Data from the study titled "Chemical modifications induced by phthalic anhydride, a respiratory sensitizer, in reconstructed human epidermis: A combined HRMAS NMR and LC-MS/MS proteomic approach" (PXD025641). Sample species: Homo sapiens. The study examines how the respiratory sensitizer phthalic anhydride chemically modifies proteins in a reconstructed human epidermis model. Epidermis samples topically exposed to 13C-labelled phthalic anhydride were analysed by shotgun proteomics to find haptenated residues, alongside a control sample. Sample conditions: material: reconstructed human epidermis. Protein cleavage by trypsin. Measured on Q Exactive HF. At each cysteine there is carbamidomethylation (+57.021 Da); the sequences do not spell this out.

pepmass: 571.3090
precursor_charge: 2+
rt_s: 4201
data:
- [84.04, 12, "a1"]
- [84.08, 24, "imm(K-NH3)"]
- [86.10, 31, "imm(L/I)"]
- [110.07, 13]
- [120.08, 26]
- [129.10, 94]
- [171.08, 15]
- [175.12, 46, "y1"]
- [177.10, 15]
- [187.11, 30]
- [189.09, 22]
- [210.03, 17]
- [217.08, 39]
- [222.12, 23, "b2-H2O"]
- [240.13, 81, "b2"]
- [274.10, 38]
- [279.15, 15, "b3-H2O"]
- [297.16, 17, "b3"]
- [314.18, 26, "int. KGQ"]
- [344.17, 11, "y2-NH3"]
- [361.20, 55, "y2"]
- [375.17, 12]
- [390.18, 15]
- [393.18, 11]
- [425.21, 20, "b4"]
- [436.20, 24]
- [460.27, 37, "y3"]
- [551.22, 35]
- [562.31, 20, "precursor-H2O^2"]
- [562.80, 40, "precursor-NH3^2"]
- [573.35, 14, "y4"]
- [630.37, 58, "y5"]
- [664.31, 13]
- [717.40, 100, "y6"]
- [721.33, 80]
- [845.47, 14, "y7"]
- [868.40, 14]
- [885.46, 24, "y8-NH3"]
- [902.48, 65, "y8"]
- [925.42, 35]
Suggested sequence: [Gln->pyro-Glu]-QKGQSGLVWR
How sure: very strong
Chemical formula: C51H80N16O14
Theoretical neutral mass: 1140.6040 Da
Mass error: -0.5 ppm
Intensity explained: 57%
Cleavages seen: 8 of 9
Protein match: Filaggrin (FLG, P20930)
Protein's organism: Homo sapiens
Probable co-eluting peptide: TDGFGIDTCR, 2+, precursor 571.25. Ions: b2 217.08, b3 274.10, y3 436.20, y4 551.22, y5 664.31, y6 721.33, y7 868.40, y8 925.42